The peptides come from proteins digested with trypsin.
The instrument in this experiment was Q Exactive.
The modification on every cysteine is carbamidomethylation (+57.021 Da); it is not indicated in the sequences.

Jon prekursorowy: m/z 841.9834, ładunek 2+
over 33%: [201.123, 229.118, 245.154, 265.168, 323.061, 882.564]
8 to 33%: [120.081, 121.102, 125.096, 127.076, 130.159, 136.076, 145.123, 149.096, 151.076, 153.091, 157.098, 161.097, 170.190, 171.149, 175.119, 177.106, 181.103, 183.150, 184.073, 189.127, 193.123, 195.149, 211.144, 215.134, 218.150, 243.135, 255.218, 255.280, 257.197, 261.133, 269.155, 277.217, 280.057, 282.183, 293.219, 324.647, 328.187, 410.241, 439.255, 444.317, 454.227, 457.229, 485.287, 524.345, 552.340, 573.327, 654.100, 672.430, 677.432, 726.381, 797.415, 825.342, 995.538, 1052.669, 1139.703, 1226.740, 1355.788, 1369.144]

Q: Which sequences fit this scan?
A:
* DLVESSGLPILDILAK	firm

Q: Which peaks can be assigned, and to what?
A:
m/z 229.118: b2
m/z 882.564: y8
m/z 201.123: a2
m/z 552.340: internal PILDI
m/z 1226.740: y12
m/z 439.255: internal PILD
m/z 672.430: y6
m/z 328.187: b3
m/z 218.150: y2
m/z 1139.703: y11
m/z 1052.669: y10
m/z 1355.788: y13
m/z 444.317: y4
m/z 457.229: b4

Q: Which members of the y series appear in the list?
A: y2, y4, y6, y8, y10, y11, y12 and y13.